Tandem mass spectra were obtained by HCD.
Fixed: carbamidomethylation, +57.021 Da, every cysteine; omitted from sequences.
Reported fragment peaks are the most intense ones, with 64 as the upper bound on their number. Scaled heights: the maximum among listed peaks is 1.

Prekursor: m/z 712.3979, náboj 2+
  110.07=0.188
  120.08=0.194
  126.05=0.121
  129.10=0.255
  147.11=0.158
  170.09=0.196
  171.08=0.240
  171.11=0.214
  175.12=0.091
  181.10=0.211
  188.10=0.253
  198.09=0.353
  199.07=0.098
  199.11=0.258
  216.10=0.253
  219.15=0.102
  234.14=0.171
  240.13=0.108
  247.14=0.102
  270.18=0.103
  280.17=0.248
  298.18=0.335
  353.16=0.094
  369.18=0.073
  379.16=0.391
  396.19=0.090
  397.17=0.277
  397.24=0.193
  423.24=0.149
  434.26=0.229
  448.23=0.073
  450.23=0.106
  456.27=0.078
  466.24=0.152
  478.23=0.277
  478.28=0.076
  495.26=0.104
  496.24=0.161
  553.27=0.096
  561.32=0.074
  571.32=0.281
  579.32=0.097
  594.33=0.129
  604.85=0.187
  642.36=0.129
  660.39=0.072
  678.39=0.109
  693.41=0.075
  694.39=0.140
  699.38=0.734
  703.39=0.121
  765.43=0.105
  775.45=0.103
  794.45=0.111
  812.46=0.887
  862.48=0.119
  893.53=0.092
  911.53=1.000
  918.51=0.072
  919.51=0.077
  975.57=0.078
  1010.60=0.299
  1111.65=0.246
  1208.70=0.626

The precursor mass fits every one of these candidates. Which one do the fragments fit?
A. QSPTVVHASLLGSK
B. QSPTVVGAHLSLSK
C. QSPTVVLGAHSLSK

Choose C, QSPTVVLGAHSLSK.

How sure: 99%
Peak assignments: 147.11 y(1), 234.14 y(2), 434.26 y(4), 571.32 y(5), 642.36 y(6), 699.38 y(7), 812.46 y(8), 911.53 y(9), 456.27 y(9)^2, 1010.60 y(10), 1111.65 y(11), 1208.70 y(12), 604.85 y(12)^2, 216.10 b(2), 129.10 y(1)-18, 794.45 y(8)-18, 893.53 y(9)-18, 198.09 b(2)-18, 199.07 b(2)-17, 396.19 b(4)-18, 397.17 b(4)-17, 495.26 b(5)-18, 496.24 b(5)-17, 594.33 b(6)-18, 188.10 a(2), 703.39 precursor-18^2, 171.11 internal LG, 181.10 internal PT-18, 199.11 internal PT, 270.18 internal VLG, 280.17 internal PTV-18, 298.18 internal PTV, 353.16 internal GAHS, 397.24 internal PTVV, 110.07 imm(H)